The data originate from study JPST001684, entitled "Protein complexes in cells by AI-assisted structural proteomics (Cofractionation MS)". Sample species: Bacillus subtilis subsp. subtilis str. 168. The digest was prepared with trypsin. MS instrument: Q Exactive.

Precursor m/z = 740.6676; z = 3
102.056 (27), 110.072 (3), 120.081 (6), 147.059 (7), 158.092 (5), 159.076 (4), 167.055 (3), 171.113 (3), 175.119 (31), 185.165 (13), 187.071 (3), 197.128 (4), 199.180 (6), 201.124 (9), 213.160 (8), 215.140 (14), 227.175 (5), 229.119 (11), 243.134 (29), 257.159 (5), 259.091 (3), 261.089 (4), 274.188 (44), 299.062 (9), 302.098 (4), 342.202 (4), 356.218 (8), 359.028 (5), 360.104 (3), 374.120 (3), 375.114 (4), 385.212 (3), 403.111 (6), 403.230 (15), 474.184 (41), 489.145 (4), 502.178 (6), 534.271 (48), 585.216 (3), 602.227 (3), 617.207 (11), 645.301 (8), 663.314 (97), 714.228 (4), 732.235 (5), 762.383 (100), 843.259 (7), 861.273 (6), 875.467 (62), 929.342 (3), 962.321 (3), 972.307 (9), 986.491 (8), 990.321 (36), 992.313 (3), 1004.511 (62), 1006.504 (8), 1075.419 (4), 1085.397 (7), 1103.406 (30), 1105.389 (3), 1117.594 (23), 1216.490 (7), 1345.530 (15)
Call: C[+71.0371]D[-18.0106]MVDDEELLELVEMEVR 0.35 / anything else 0.65
Peak annotations:
102.056 27 immonium E
110.072 3 ?
120.081 6 ?
147.059 7 a1
158.092 5 y1-NH3
159.076 4 ?
167.055 3 ?
171.113 3 ?
175.119 31 y1
185.165 13 internal LV-CO
187.071 3 ?
197.128 4 ?
199.180 6 internal LL-CO
201.124 9 internal VE-CO
213.160 8 internal LV
215.140 14 internal EL-CO
227.175 5 internal LL
229.119 11 internal VE
243.134 29 internal EL
257.159 5 y2-NH3
259.091 3 internal EE
261.089 4 internal EM
274.188 44 y2
299.062 9 ?
302.098 4 ?
342.202 4 internal ELV
356.218 8 internal ELL
359.028 5 ?
360.104 3 internal DDE
374.120 3 internal DEE
375.114 4 a3
385.212 3 ?
403.111 6 b3
403.230 15 y3
474.184 41 a4
489.145 4 internal DDEE
502.178 6 b4
534.271 48 y4
585.216 3 ?
602.227 3 ?
617.207 11 b5
645.301 8 y5-H2O
663.314 97 y5
714.228 4 b6-H2O
732.235 5 b6
762.383 100 y6
843.259 7 b7-H2O
861.273 6 b7
875.467 62 y7
929.342 3 ?
962.321 3 a8
972.307 9 b8-H2O
986.491 8 y8-H2O
990.321 36 b8
992.313 3 ?
1004.511 62 y8
1006.504 8 ?
1075.419 4 ?
1085.397 7 b9-H2O
1103.406 30 b9
1105.389 3 ?
1117.594 23 y9
1216.490 7 b10
1345.530 15 b11